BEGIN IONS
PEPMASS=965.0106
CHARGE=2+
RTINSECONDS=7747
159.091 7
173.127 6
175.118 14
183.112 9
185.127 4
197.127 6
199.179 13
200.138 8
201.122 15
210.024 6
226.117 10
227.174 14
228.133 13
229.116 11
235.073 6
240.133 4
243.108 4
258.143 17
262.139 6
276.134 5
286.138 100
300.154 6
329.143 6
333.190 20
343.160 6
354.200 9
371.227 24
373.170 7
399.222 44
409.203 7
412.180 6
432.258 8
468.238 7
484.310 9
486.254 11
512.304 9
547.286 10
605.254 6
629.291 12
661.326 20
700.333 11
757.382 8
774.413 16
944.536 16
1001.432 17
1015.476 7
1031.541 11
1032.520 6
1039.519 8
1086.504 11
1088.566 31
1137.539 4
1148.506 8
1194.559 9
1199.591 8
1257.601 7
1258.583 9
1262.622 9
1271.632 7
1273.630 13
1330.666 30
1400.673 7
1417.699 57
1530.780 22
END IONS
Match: no peptide assigned
Observed mass: 1928.007 Da

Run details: For digestion, trypsin was used. These spectra were measured on Q Exactive.